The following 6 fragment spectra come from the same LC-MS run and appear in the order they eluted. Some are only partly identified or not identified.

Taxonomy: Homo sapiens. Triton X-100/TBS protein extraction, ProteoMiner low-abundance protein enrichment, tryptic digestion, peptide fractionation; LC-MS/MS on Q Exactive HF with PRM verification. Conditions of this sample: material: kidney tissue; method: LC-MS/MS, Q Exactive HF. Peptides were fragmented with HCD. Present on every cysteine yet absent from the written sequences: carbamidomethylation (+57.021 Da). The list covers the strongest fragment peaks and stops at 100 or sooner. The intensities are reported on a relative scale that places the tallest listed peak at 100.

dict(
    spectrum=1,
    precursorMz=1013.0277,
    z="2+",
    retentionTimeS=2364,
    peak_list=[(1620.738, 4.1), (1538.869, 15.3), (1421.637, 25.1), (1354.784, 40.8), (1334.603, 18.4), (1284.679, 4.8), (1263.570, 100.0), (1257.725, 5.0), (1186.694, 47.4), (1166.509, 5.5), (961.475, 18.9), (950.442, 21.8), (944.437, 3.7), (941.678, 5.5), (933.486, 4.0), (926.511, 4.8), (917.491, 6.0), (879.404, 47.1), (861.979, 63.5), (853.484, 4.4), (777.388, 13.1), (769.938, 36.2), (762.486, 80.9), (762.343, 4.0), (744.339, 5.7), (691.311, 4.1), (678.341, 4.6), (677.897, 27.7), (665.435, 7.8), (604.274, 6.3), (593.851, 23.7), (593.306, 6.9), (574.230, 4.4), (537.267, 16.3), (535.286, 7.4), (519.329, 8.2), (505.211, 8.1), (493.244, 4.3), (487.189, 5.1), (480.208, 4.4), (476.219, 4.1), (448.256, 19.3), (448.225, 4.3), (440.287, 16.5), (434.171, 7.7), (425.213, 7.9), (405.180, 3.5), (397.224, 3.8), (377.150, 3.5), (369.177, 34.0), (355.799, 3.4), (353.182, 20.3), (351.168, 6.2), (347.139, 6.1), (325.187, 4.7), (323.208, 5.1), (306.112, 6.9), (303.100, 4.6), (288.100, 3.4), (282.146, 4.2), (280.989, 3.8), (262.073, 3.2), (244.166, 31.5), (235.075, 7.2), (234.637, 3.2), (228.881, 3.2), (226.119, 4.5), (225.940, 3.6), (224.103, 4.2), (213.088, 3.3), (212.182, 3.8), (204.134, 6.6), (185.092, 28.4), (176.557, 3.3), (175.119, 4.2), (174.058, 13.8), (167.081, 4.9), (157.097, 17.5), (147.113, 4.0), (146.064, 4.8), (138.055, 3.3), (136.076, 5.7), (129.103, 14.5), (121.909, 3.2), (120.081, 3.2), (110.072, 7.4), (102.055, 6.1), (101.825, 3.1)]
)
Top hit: (ac)-MEPSPSPAPQAQPPKPVPK
ID confidence: 99%
Runners-up: none
Mass error: +0.4 ppm; Protein match: Arf-GAP with Rho-GAP domain, ANK repeat and PH domain-containing protein 3 (ARAP3, Q8WWN8)
Peak identities: 102.055 imm. E, 129.103 y1-H2O, 146.064 a1, 147.113 y1, 157.097 int PS-CO, 167.081 int PS-H2O, 174.058 b1, 185.092 int PS, 226.119 int PQ, 244.166 y2, 282.146 int PSP, 303.100 b2, 323.208 int PPK, 353.182 int PSPA, 369.177 int PSPS, 425.213 int PQAQ, 440.287 y4, 487.189 b4, 519.329 int PPKPV, 537.267 int PSPSPA, 593.306 int PAPQAQ, 593.851 y11++, 665.435 y6, 677.897 y13++, 762.486 y7, 769.938 y15++, 861.979 y17++, 917.491 y18-H2O++, 1186.694 y11, 1257.725 y12, 1263.570 b12, 1354.784 y13, 1538.869 y15
Probably co-isolated: VASM(ox)AQSAPSEAPSCSPFGK, 2+, precursor 1012.96. Ions: 204.134 y2, 405.180 b4, 448.256 y4, 476.219 b5, 535.286 y5, 604.274 b6, 691.311 b7, 762.343 b8, 879.404 y8, 950.442 y9, 1166.509 y11, 1334.603 y13, 1421.637 y14, 1620.738 y16

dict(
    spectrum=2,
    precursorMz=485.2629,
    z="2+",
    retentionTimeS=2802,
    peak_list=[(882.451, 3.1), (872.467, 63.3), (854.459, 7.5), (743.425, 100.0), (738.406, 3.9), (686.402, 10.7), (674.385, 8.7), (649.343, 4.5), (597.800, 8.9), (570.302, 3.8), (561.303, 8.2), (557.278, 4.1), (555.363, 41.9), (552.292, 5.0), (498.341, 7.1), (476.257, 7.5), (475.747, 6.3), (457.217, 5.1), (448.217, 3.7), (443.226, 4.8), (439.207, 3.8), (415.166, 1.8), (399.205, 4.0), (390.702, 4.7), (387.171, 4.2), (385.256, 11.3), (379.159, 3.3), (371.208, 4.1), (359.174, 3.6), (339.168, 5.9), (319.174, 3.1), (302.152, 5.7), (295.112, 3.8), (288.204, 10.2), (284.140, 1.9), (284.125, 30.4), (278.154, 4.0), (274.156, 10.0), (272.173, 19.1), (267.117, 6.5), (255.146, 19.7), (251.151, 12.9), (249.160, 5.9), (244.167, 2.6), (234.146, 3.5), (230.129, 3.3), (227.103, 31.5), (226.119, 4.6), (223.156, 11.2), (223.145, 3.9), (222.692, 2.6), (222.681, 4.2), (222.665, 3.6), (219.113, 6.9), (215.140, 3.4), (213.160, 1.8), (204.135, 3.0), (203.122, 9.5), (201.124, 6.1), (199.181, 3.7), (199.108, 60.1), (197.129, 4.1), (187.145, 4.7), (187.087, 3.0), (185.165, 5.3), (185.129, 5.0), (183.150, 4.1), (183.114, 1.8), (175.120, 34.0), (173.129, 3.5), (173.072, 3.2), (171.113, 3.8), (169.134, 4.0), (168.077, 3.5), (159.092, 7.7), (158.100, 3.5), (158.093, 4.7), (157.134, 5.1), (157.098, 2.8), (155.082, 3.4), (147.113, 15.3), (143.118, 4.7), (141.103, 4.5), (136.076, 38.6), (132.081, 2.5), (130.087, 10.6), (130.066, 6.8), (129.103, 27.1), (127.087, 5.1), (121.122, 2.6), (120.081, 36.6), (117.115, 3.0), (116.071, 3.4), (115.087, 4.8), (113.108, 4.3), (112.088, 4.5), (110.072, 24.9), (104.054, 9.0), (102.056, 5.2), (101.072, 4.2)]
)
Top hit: PEGMGIIPR
ID confidence: 99%
Runners-up: none
Mass error: -0.1 ppm; Protein match: Kinesin-1 heavy chain (KIF5B, P33176)
Peak identities: 102.056 imm. E, 104.054 imm. M, 112.088 imm. R-NH3, 143.118 int GI-CO, 158.093 y1-NH3, 171.113 int GI, 175.120 y1, 199.108 a2, 227.103 b2, 255.146 y2-NH3, 272.173 y2, 284.125 b3, 302.152 int MGI, 359.174 int GMGI, 385.256 y3, 387.171 a4, 415.166 b4, 476.257 precursor-H2O++, 498.341 y4, 555.363 y5, 686.402 y6, 743.425 y7, 854.459 y8-H2O, 872.467 y8

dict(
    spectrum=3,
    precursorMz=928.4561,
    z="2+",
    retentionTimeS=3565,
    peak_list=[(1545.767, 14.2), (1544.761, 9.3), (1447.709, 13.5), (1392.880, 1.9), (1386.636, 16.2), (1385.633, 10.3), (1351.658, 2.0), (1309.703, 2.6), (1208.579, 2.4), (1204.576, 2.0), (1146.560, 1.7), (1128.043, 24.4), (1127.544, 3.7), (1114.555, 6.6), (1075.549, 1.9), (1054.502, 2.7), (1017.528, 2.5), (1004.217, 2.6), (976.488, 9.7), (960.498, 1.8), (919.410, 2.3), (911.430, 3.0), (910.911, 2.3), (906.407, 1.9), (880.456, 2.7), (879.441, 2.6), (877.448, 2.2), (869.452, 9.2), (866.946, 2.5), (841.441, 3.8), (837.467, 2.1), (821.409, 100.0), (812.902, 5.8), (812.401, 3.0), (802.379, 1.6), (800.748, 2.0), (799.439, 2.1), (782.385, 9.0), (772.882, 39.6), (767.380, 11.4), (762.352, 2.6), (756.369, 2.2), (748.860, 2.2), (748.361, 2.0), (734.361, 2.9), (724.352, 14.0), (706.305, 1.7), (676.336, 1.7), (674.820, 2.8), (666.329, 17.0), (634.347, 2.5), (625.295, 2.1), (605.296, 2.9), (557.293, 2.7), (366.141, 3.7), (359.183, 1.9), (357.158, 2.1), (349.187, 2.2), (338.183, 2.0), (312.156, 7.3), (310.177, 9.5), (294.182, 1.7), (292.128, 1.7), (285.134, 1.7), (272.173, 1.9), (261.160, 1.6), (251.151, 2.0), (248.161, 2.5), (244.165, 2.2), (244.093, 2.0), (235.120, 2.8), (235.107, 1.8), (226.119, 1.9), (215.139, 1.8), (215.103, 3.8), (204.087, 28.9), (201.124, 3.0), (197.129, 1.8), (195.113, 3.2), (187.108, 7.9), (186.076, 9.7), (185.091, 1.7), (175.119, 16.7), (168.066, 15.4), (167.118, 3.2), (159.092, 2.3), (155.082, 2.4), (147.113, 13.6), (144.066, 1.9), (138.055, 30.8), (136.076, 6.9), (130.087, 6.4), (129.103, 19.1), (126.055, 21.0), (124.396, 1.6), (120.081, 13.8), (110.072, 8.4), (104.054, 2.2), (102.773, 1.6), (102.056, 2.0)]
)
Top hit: DVPPPGFEHITPMQYK
ID confidence: 99%
Runners-up: none
Mass error: +0.1 ppm; Protein match: Splicing factor U2AF 65 kDa subunit (U2AF2, P26368)
Peak identities: 102.056 imm. E, 104.054 imm. M, 110.072 imm. H, 120.081 imm. F, 129.103 y1-H2O, 130.087 y1-NH3, 136.076 imm. Y, 147.113 y1, 155.082 int PG, 167.118 int PP-CO, 187.108 a2, 195.113 int PP, 197.129 int VP, 215.103 b2, 215.139 int IT, 251.151 int HI, 292.128 int QY, 294.182 int VPP, 310.177 y2, 312.156 b3, 349.187 int PPPG, 357.158 int PMQ, 625.295 int PPPGFE, 666.329 y5, 724.352 y12++, 767.380 y6, 772.882 y13++, 812.401 y14-H2O++, 812.902 y14-NH3++, 821.409 y14++, 880.456 y7, 1017.528 y8, 1146.560 y9, 1447.709 y12, 1544.761 y13, 1545.767 y13 isotope

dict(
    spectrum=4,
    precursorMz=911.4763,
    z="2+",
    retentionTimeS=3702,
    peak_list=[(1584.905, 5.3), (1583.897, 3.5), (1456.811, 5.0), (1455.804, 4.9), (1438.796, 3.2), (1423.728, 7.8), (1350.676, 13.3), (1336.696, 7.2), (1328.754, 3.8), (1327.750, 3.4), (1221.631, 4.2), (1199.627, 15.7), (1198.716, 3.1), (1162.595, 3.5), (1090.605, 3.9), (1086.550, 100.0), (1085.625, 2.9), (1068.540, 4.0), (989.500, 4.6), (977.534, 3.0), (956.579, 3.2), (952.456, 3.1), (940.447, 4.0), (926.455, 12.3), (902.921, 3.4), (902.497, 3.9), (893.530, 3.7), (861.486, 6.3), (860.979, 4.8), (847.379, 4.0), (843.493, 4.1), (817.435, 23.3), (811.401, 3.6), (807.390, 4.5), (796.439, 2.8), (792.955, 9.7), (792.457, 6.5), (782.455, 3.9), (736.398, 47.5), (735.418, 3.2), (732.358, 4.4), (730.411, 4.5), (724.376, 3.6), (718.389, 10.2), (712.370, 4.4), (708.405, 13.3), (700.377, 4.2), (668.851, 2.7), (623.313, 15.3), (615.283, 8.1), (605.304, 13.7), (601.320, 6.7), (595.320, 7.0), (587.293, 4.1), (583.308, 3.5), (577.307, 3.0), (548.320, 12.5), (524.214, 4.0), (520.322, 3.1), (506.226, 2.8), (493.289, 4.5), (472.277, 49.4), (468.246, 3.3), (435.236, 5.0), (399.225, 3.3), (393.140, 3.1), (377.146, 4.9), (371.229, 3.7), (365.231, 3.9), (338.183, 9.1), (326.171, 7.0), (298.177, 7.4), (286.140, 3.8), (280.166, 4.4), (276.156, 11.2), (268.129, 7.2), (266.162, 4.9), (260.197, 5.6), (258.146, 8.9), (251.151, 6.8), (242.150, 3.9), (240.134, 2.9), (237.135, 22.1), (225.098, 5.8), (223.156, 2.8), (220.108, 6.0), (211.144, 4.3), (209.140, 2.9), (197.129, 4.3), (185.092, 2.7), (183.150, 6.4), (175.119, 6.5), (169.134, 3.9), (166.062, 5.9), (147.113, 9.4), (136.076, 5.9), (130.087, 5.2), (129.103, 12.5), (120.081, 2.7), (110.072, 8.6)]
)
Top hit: TSPISHLPGSLMEPVEK
ID confidence: 99%
Runners-up: none
Mass error: +2.1 ppm; Protein match: FAST kinase domain-containing protein 4 (TBRG4, Q969Z0)
Peak identities: 110.072 imm. H, 129.103 y1-H2O, 130.087 y1-NH3, 147.113 y1, 169.134 int PV-CO, 183.150 int PI-CO, 185.092 int SP, 197.129 int PV, 211.144 int PI, 223.156 int HL-CO, 225.098 int SH, 251.151 int HL, 258.146 a3, 268.129 b3-H2O, 276.156 y2, 280.166 int SPI-H2O, 286.140 b3, 298.177 int SPI, 326.171 int EPV, 338.183 int ISH, 371.229 a4, 399.225 b4, 435.236 int PISH, 468.246 b5-H2O, 472.277 y4, 548.320 int PISHL, 583.308 y5-H2O, 595.320 a6, 601.320 y5, 605.304 b6-H2O, 615.283 int PGSLME, 623.313 b6, 668.851 y12++, 708.405 a7, 712.370 y13++, 718.389 b7-H2O, 732.358 y6, 736.398 b7, 817.435 y15++, 989.500 y9, 1068.540 y10-H2O, 1086.550 y10, 1199.627 y11, 1221.631 b12, 1336.696 y12, 1350.676 b13, 1423.728 y13

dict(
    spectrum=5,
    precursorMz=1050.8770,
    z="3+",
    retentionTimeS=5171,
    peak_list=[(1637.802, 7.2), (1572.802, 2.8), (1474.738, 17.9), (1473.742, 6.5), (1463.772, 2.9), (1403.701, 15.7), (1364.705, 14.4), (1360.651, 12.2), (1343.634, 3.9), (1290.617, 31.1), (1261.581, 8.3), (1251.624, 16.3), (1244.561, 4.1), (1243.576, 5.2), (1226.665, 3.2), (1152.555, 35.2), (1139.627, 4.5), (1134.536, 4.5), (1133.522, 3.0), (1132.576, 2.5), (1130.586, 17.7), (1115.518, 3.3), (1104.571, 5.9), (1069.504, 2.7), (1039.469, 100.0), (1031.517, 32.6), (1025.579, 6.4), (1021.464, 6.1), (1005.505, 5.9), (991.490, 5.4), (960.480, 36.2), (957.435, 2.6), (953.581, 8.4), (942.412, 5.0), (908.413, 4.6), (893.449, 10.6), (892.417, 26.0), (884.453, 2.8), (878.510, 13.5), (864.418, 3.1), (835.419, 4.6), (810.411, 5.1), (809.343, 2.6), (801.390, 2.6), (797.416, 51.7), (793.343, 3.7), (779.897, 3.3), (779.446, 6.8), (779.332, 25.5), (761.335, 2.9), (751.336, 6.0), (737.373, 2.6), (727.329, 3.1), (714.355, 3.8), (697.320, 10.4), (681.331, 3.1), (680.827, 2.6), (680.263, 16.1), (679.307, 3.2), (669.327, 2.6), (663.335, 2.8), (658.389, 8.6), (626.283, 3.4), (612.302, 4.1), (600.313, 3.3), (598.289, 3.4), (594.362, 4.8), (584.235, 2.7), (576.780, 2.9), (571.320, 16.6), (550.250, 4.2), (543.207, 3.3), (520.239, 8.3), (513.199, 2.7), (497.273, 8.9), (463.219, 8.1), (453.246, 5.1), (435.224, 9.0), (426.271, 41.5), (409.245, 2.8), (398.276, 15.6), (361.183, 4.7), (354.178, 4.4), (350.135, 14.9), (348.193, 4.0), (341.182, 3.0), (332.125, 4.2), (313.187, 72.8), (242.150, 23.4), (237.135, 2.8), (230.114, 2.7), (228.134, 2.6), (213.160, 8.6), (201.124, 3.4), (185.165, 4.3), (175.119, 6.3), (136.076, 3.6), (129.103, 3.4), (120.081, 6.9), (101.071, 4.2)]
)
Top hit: LQALPAGQVFNSSSGTQVLVIPSQDDHVLE at M+1
ID confidence: 90%
Runners-up: none
Protein match: Trafficking protein particle complex subunit 10 (TRAPPC10, P48553)
Peak identities: 101.071 imm. Q, 120.081 imm. F, 242.150 b2, 313.187 b3, 354.178 int PAGQ, 398.276 a4, 409.245 b4-NH3, 426.271 b4, 453.246 int PAGQV, 497.273 y4, 520.239 y9++, 543.207 int PSQDD, 576.780 y10++, 594.362 b6, 600.313 int PAGQVF, 612.302 y5, 680.263 int PSQDDH, 727.329 y6, 779.446 b8, 878.510 b9, 942.412 y8, 1021.464 y9-H2O, 1025.579 b10, 1039.469 y9, 1134.536 y10-H2O, 1139.627 b11, 1152.555 y10, 1226.665 b12, 1251.624 y11, 1364.705 y12, 1463.772 y13

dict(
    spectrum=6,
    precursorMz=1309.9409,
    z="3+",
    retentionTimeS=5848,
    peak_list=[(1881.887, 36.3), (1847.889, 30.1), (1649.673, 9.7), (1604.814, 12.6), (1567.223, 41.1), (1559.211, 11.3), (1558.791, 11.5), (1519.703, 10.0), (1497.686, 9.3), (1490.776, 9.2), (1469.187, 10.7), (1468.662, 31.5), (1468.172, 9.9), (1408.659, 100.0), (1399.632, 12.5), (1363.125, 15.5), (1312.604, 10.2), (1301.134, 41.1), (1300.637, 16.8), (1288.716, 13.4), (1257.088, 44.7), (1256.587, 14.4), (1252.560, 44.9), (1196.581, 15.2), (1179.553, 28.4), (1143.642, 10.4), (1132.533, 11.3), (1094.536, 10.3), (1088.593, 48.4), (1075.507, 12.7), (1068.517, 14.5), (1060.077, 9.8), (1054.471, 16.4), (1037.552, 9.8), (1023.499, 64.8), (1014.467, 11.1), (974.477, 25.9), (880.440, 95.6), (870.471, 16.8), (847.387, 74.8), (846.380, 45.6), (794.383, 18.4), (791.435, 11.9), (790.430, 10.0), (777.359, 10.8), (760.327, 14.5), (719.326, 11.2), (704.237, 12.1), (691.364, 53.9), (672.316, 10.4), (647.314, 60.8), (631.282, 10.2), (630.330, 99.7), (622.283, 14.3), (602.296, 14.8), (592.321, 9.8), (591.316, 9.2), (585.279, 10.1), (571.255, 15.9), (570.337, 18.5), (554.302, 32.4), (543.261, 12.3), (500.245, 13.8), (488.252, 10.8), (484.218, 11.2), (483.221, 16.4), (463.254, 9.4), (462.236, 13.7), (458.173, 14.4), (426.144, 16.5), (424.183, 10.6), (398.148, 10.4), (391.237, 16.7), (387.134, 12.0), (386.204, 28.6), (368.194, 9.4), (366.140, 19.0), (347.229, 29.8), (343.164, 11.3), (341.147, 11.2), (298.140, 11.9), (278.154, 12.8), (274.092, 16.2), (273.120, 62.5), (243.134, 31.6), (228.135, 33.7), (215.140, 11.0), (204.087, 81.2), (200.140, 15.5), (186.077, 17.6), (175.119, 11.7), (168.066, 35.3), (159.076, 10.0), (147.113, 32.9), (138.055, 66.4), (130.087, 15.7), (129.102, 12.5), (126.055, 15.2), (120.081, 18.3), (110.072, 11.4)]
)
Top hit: SANLNFFPTPNPDPFRDDPFTQPDQSTPSSFDSLK at M+1
ID confidence: 75%
Runners-up: SANLNFFPTPNPDPFRDDPFTQ(deam)PDQSTPSSFDSLK (confidence 10%); something unlisted (confidence 15%)
Protein match: Disabled homolog 2 (DAB2, P98082)
Peak identities for the first candidate: 120.081 imm. F, 129.102 y1-H2O, 130.087 y1-NH3, 147.113 y1, 159.076 b2, 273.120 b3, 341.147 int QPD, 347.229 y3, 368.194 b4-H2O, 386.204 b4, 424.183 int PNPD, 483.221 b5-NH3, 484.218 int RDDP, 500.245 b5, 591.316 y5-H2O, 592.321 y5-H2O isotope, 622.283 int PTPNPD, 631.282 int PFRDD, 647.314 b6, 777.359 b7-NH3, 794.383 b7, 880.440 y8, 974.477 b9-H2O, 1014.467 b18-H2O++, 1068.517 y10, 1179.553 y11-NH3, 1196.581 y11, 1256.587 y22++, 1257.088 y22++ isotope, 1300.637 b12, 1408.659 y13, 1468.172 y26++, 1468.662 y26++ isotope, 1519.703 y14-NH3, 1567.223 y28++, 1881.887 y17